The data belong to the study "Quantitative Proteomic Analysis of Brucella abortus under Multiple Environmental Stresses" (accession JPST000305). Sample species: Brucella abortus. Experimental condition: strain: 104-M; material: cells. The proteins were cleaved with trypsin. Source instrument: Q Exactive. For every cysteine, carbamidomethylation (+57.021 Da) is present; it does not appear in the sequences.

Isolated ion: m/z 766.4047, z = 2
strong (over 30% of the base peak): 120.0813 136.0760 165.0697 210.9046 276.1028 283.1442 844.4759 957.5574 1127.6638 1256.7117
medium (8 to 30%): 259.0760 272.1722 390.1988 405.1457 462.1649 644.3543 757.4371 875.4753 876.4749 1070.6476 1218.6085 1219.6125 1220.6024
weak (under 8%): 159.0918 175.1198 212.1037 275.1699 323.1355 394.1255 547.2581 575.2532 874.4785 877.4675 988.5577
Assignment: M[+15.9949]QEGILSLMQLPR - 99%
Molecular formula: C65H114N18O20S2 | Theoretical neutral mass: 1530.7898 Da | Precursor mass error: +3.3 ppm | From protein: Acetyl-coenzyme A carboxylase carboxyl transferase subunit beta (accD, Q57AF3) | Neutral mass: 1530.795 Da
Annotation: 175.12 y1; 212.10 b2-CH4SO; 259.08 b2-NH3; 272.17 y2; 276.10 b2; 405.15 b3; 462.16 b4; 547.26 a5; 575.25 b5; 644.35 y5; 757.44 y6; 844.48 y7; 957.56 y8; 1070.65 y9; 1127.66 y10; 1256.71 y11